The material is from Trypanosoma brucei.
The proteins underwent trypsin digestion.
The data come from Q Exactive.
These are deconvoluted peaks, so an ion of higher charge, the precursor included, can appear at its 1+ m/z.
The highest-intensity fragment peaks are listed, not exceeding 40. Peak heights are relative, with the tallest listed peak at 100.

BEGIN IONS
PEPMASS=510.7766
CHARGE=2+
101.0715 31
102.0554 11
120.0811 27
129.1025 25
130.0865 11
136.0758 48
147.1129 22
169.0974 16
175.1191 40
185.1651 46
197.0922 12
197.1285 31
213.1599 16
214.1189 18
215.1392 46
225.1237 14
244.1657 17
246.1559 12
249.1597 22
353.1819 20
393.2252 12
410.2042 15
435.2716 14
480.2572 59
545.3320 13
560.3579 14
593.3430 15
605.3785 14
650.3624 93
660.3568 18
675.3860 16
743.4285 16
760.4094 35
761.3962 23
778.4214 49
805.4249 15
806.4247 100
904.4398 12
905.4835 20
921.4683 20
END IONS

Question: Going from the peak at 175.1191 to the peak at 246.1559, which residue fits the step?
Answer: The separation is 71.0368, consistent with alanine (A) at residue mass 71.0371.

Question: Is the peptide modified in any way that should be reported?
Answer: Nope.

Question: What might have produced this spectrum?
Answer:
#1 ELQGLSFAR | 99%

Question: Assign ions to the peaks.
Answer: [(650.3624, "y6+"), (480.2572, "y4+"), (778.4214, "y7+"), (215.1392, "a2+"), (175.1191, "y1+"), (760.4094, "y7-H2O+"), (101.0715, "immonium Q"), (120.0811, "immonium F"), (761.3962, "y7-NH3+"), (353.1819, "b3-H2O+"), (593.3430, "y5+"), (410.2042, "b4-H2O+"), (225.1237, "b2-H2O+"), (393.2252, "y3+"), (246.1559, "y2+"), (102.0554, "a1+")]

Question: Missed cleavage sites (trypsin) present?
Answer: Count: 0.

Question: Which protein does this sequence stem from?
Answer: Retrotransposon hot spot (RHS) protein, putative (3B10.140, D7SGA3), residues 645 to 653; number of other genes with the same peptide: 3.

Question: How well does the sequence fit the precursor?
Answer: The error is -1.3 ppm, given a calculated m/z of 510.7773.

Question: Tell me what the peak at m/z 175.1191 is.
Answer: The ion observed at m/z 175.1191 is y1+. It represents the last residue (R), charge 1+.